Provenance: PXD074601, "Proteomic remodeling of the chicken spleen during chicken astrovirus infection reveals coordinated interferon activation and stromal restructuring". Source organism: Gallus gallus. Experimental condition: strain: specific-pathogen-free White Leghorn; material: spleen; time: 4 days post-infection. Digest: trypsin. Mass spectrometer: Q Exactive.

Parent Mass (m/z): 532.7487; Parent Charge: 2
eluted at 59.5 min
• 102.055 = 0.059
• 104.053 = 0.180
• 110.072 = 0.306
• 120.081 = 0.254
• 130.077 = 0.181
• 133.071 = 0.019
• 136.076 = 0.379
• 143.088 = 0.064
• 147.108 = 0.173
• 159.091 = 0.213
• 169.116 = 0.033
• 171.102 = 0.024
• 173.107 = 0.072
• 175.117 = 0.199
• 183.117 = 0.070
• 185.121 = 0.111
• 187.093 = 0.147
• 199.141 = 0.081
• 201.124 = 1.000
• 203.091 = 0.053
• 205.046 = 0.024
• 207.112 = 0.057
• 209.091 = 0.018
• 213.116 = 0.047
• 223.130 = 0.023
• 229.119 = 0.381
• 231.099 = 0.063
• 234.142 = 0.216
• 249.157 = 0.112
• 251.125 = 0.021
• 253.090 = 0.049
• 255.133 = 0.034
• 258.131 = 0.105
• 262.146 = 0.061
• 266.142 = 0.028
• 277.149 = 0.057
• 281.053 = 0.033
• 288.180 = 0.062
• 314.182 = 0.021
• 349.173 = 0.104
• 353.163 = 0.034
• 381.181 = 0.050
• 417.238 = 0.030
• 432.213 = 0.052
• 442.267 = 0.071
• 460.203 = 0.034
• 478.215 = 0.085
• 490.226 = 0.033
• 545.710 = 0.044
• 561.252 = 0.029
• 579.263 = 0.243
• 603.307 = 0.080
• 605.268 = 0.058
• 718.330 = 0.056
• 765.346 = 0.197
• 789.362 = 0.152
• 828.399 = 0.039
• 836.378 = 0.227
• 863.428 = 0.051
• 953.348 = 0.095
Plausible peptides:
- DLAWTEDSK (prob. 99%)
Elemental formula: C46H69N11O18; Monoisotopic mass: 1063.4822 Da; Precursor mass error: +0.6 ppm; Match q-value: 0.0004; Protein match: WD repeat-containing protein 1 (WDR1, O93277); Observed mass: 1063.483 Da; Order taken from the database: D1-L2, S8-K9
Peak identities: 102.055 imm E; 159.091 imm W; 201.124 a2; 229.119 b2; 231.099 y4-17^2; 234.142 y2; 349.173 y3; 460.203 y4-18; 478.215 y4; 561.252 y5-18; 579.263 y5; 765.346 y6; 836.378 y7